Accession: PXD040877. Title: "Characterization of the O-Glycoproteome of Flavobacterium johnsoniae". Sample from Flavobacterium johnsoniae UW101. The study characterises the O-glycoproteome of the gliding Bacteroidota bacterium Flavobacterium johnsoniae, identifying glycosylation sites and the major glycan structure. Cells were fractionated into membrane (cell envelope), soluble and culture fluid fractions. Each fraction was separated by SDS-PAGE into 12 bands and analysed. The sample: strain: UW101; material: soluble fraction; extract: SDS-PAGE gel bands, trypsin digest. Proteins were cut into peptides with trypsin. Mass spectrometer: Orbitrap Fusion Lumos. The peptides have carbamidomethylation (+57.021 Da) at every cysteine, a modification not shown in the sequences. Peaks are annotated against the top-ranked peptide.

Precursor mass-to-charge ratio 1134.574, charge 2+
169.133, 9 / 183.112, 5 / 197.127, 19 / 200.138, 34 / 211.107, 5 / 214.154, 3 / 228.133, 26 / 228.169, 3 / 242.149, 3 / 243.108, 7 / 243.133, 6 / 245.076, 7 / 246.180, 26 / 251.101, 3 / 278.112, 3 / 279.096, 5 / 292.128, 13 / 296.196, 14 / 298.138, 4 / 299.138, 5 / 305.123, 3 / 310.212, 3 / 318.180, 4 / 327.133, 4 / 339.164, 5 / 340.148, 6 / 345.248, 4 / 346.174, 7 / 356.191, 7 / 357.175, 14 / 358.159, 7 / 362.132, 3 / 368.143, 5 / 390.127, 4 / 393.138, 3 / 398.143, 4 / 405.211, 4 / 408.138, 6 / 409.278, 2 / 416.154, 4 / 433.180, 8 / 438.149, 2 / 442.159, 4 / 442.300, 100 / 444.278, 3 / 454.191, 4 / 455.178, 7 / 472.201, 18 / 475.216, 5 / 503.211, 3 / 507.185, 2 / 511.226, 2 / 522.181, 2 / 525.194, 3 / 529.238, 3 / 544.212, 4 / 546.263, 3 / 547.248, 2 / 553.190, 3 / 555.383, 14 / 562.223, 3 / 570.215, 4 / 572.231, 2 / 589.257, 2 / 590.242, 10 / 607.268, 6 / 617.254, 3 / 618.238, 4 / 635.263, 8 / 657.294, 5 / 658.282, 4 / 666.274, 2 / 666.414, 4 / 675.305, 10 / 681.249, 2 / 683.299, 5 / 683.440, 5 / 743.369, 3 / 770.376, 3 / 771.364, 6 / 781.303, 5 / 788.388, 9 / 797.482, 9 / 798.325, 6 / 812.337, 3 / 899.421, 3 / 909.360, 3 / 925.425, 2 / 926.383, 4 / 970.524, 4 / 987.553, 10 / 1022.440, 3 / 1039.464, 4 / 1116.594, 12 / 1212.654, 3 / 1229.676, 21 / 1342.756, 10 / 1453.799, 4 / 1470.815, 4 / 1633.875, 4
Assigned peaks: 246.180 y2 +VK; 345.248 y3 +V; 442.300 y4 +P; 555.383 y5 +L; 683.440 y6 +Q; 797.482 y7 +N; 987.553 y8 +W[Trp->Kynurenin]; 1116.594 y9 +E; 1229.676 y10 +L; 1342.756 y11 +I; 1470.815 y12 +Q; 1633.875 y13 +Y; 228.133 b2 +NL; 357.175 b3 +E; 472.201 b4 +D; 635.263 b5 +Y; 798.325 b6 +Y; 926.383 b7 +Q; 1039.464 b8 +I; 228.169 y2-18; 666.414 y6-17; 970.524 y8-17; 1212.654 y10-17; 1453.799 y12-17; 211.107 b2-17; 339.164 b3-18; 340.148 b3-17; 454.191 b4-18; 455.178 b4-17; 617.254 b5-18; 618.238 b5-17; 781.303 b6-17; 909.360 b7-17; 1022.440 b8-17; 200.138 a2; 607.268 a5; 169.133 internal-PV-28; 197.127 internal-PV; 214.154 internal-QI-28; 242.149 internal-QI; 243.108 internal-NQ; 243.133 internal-LE; 245.076 internal-ED; 251.101 internal-DY-28; 279.096 internal-DY; 292.128 internal-YQ; 296.196 internal-PVV; 299.138 internal-YY-28; 305.123 internal-W[Trp->Kynurenin]N; 310.212 internal-LPV; 327.133 internal-YY; 356.191 internal-NQL; 358.159 internal-LED; 390.127 internal-EDY-18; 405.211 internal-YQI; 408.138 internal-EDY; 409.278 internal-LPVV; 433.180 internal-W[Trp->Kynurenin]NQ; 442.159 internal-DYY; 546.263 internal-W[Trp->Kynurenin]NQL; 547.248 internal-LEW[Trp->Kynurenin]N; 562.223 internal-EW[Trp->Kynurenin]NQ; 570.215 internal-DYYQ
Top candidate: NLEDYYQILEW[Trp->Kynurenin]NQLPVVK (good)
Modifications: oxidation to kynurenine on W11
Formula: C105H158N24O32
Explained intensity: 79%
Backbone bonds with an ion: 15 of 17
Protein match: Coproporphyrinogen-III oxidase (Fjoh_2542, A5FGU6)
Species: Flavobacterium johnsoniae